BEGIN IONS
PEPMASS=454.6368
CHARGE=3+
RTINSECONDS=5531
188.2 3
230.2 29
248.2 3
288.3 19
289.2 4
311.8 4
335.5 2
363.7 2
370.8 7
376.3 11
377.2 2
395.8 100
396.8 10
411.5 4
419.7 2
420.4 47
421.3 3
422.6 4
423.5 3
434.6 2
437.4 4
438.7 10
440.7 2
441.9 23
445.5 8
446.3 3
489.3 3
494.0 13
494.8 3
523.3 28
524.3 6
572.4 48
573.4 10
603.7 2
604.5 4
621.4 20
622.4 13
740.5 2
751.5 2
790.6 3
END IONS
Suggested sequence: TK(tmt)IPAVFK(tmt) - secure
PTMs: a TMT 6/10/11-plex tag on K2 and a TMT 6/10/11-plex tag on K8 | Chemical formula: C60[13C]8H114N12[15N]2O14 | Calculated mass: 1360.8848 Da | Precursor mass error: +2.8 ppm | Taxon: Bos taurus | Observed mass: 1360.889 Da | Residues the ladder does not order: T1-K2
Assigned peaks:
  230.2 b2++
  311.8 y3++
  335.5 b4++
  370.8 b5++
  376.3 y1
  377.2 y1 iso1
  395.8 y5++
  420.4 b6++
  494.0 b7++
  523.3 y2
  524.3 y2 iso1
  572.4 b3
  573.4 b3 iso1
  604.5 y3-H2O
  740.5 b5
  790.6 y5

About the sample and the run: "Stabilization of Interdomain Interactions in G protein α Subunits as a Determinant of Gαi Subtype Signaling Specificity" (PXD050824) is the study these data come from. The sample analysed here came from Homo sapiens. Digestion protease: trypsin. Recorded with CID fragmentation (instrument: Orbitrap Fusion). Fragment tolerance: 0.5 m/z.